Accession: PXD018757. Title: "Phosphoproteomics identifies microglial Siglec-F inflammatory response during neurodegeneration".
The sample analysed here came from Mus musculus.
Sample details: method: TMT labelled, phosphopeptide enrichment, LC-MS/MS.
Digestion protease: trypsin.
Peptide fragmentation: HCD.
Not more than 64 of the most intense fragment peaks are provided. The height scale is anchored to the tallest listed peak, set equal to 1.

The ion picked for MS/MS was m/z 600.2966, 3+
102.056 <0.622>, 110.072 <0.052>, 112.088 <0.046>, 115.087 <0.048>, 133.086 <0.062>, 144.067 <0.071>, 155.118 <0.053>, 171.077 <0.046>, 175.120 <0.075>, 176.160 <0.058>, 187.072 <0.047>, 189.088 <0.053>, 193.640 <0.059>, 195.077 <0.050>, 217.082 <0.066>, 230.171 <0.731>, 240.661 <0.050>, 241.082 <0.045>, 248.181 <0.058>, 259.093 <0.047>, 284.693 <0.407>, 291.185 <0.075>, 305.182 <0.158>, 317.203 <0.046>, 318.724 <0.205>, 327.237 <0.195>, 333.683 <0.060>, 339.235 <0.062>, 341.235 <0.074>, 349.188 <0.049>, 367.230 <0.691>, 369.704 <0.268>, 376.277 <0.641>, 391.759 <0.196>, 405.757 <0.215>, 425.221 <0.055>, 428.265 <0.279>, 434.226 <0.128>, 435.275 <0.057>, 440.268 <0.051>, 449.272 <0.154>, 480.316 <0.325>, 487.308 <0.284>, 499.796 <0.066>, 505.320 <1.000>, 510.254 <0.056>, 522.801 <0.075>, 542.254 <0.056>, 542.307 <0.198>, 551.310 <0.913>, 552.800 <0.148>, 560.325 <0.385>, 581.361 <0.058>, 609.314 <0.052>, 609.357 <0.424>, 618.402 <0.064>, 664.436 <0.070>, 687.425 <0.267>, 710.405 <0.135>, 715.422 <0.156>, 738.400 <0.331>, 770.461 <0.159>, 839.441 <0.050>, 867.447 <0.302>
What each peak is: 102.06 = E immonium; 110.07 = H immonium; 230.17 = cleaved tag; 240.66 = b2++; 241.08 = int. EE-H2O; 259.09 = int. EE; 305.18 = b3++; 339.24 = a1; 367.23 = b1; 369.70 = b4++; 376.28 = y1; 425.22 = b5-H2O++; 434.23 = b5++; 480.32 = b2; 487.31 = y2-H2O; 505.32 = y2; 542.25 = b7-H3PO4++; 581.36 = a3; 609.36 = b3; 618.40 = y3; 687.43 = y4-H3PO4; 710.41 = a4; 738.40 = b4; 867.45 = b5
Top candidate: [TMT6plex]-HLEEEM[Oxidation]S[Phospho]LEK[TMT6plex]
Reliability: 99%
PTMs: a TMT 6/10/11-plex tag on the N-terminus, oxidation on M6, phosphorylation on S7 and a TMT 6/10/11-plex tag on K10 | Calculated monoisotopic mass: 1797.8626 Da | Mass error: +3.0 ppm | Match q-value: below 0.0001 | Protein's organism: Mus musculus